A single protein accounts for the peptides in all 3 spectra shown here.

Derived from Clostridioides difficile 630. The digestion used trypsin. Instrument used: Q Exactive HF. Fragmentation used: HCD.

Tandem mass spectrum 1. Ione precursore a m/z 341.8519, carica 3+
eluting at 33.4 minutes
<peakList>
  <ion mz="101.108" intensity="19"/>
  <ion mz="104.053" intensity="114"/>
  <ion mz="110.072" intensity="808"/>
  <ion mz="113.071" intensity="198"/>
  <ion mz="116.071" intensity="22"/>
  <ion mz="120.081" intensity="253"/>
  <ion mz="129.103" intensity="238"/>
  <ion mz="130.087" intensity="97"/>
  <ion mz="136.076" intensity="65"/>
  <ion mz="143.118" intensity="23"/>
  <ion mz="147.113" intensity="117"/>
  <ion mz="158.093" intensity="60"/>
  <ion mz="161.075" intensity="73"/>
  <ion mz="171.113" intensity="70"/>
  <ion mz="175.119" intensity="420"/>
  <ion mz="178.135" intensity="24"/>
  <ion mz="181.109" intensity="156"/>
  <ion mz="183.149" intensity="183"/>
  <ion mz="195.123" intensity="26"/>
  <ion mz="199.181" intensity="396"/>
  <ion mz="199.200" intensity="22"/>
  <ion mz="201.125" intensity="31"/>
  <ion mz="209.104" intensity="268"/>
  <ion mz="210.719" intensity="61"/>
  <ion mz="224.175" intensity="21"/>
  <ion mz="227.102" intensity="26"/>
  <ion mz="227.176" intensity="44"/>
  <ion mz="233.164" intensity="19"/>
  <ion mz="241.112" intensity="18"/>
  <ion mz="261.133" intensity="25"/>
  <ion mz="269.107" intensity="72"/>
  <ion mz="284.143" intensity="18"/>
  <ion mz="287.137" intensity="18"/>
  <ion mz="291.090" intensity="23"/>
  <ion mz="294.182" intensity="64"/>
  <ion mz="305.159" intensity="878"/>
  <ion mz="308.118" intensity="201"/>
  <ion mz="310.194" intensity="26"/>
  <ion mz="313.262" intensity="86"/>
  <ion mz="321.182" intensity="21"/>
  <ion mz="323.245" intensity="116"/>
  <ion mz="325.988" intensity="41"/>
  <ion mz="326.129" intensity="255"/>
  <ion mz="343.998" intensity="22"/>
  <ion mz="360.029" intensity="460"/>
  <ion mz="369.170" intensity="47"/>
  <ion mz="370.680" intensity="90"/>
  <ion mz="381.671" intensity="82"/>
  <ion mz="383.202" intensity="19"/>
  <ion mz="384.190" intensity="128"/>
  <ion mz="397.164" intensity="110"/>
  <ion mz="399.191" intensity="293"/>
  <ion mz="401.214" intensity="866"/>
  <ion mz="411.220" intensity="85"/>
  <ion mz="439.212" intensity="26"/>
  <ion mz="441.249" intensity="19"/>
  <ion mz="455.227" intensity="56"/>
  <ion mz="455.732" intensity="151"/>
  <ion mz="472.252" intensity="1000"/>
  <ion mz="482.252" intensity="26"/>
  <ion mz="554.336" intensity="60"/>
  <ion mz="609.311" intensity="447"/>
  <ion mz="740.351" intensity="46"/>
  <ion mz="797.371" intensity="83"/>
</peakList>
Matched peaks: 175.119 -> y1 | 401.214 -> y3 | 472.252 -> y4 | 609.311 -> y5 | 305.159 -> y5(2+) | 740.351 -> y6 | 370.680 -> y6(2+) | 797.371 -> y7 | 399.191 -> y7(2+) | 455.732 -> y8(2+) | 227.176 -> b2 | 158.093 -> y1-17 | 287.137 -> y2-17 | 383.202 -> y3-18 | 384.190 -> y3-17 | 455.227 -> y4-17 | 199.181 -> a2 | 143.118 -> internal LG-28 | 171.113 -> internal LG | 181.109 -> internal HA-28 | 209.104 -> internal HA | 227.102 -> internal PE | 241.112 -> internal MH-28 | 269.107 -> internal MH | 326.129 -> internal GMH | 397.164 -> internal GMHA | 439.212 -> internal LGMH | 104.053 -> imm. M | 110.072 -> imm. H
First choice: LLGMHAPER
Estimated confidence: high, 99%

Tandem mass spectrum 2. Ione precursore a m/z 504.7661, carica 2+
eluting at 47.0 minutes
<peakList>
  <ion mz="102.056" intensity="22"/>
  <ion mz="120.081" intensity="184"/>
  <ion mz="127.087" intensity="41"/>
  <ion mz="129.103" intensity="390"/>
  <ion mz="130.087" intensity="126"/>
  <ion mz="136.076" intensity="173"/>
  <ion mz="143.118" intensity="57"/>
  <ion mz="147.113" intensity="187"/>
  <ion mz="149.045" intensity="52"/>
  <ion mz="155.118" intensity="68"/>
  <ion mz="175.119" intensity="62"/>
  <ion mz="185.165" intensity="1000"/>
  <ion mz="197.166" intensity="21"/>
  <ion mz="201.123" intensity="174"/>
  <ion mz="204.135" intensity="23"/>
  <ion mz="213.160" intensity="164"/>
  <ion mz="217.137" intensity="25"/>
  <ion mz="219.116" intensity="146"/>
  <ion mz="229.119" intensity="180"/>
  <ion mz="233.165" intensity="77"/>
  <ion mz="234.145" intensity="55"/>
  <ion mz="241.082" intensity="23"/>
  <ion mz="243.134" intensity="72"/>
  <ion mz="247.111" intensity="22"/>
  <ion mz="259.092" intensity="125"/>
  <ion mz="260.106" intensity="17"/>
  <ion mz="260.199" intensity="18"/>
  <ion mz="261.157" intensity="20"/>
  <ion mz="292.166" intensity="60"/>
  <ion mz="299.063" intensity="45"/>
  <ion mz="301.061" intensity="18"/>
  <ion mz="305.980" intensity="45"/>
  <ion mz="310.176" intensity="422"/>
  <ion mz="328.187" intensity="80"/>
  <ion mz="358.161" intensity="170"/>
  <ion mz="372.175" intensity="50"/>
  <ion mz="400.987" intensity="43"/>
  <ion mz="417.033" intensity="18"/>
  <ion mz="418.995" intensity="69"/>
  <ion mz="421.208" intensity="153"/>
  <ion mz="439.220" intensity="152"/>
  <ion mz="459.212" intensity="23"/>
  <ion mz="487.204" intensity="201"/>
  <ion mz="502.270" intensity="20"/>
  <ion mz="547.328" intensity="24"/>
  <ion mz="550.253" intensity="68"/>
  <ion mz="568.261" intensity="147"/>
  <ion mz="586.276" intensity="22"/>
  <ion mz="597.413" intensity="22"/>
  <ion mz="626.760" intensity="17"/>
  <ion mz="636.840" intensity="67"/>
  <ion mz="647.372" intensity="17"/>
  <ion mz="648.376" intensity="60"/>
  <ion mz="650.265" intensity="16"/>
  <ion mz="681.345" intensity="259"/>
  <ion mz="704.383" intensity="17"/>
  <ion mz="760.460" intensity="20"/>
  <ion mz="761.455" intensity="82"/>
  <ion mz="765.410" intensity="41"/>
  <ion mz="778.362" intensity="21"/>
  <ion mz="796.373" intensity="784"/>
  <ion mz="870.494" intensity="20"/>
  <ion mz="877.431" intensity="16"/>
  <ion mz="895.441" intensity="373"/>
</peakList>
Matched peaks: 147.113 -> y1 | 310.176 -> y2 | 439.220 -> y3 | 568.261 -> y4 | 681.345 -> y5 | 796.373 -> y6 | 895.441 -> y7 | 213.160 -> b2 | 328.187 -> b3 | 129.103 -> y1-18 | 130.087 -> y1-17 | 292.166 -> y2-18 | 421.208 -> y3-18 | 550.253 -> y4-18 | 778.362 -> y6-18 | 877.431 -> y7-18 | 185.165 -> a2 | 201.123 -> internal DL-28 | 229.119 -> internal DL | 241.082 -> internal EE-18 | 243.134 -> internal LE | 259.092 -> internal EE | 358.161 -> internal DLE | 372.175 -> internal LEE | 487.204 -> internal DLEE | 102.056 -> imm. E | 136.076 -> imm. Y
First choice: IVDLEEYK
Estimated confidence: high, 99%

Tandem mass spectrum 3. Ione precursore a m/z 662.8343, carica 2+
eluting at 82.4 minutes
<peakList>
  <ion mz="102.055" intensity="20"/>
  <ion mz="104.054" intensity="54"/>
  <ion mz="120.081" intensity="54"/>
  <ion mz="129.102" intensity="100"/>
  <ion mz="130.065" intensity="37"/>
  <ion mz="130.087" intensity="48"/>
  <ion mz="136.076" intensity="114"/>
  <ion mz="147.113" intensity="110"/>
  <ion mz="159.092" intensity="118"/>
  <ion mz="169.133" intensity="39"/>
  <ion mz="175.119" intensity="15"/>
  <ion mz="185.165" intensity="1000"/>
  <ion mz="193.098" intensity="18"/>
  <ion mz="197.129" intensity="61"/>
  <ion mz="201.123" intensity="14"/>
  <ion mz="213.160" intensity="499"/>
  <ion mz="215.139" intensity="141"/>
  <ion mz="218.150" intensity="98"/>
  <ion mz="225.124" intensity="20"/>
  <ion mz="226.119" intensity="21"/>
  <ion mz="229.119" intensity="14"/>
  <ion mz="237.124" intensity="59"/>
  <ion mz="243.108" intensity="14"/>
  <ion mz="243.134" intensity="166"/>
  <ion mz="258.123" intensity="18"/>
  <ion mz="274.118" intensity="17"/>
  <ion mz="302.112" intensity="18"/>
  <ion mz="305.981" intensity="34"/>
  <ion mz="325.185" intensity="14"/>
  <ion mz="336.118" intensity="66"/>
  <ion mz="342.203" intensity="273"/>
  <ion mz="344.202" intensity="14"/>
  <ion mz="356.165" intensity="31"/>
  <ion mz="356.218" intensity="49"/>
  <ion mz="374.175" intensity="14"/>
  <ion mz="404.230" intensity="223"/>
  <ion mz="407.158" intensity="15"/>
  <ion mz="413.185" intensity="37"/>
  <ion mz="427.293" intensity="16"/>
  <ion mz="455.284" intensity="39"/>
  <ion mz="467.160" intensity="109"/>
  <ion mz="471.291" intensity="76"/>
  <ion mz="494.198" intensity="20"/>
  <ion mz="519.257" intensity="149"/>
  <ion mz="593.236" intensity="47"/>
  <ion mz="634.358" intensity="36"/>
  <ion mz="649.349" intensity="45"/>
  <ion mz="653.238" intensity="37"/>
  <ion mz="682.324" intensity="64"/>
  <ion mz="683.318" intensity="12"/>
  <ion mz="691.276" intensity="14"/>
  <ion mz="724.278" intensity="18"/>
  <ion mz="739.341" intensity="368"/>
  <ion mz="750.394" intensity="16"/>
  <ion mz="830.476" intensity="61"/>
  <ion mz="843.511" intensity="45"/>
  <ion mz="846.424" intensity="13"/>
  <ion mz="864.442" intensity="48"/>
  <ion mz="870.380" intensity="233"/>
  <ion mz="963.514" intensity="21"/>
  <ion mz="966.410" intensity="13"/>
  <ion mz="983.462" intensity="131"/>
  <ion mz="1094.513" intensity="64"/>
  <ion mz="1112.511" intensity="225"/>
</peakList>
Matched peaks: 147.113 -> y1 | 218.150 -> y2 | 404.230 -> y3 | 519.257 -> y4 | 682.324 -> y5 | 739.341 -> y6 | 870.380 -> y7 | 983.462 -> y8 | 1112.511 -> y9 | 213.160 -> b2 | 342.203 -> b3 | 455.284 -> b4 | 129.102 -> y1-18 | 130.087 -> y1-17 | 201.123 -> y2-17 | 185.165 -> a2 | 427.293 -> a4 | 215.139 -> internal IE-28 | 225.124 -> internal IE-18 | 243.134 -> internal IE | 258.123 -> internal WA | 274.118 -> internal DW-28 | 302.112 -> internal DW | 336.118 -> internal GYD | 356.165 -> internal ELM-18 | 356.218 -> internal IEL | 374.175 -> internal ELM | 467.160 -> internal MGYD | 102.055 -> imm. E | 104.054 -> imm. M | 136.076 -> imm. Y | 159.092 -> imm. W
First choice: VIELMGYDWAK
Estimated confidence: high, 99%

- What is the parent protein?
  Arginine--tRNA ligase (argS, Q189Q7).

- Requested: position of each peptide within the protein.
  IVDLEEYK (286-293), VIELMGYDWAK (346-356), LLGMHAPER (557-565).

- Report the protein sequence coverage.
  Covered residues: 28/566 (5%).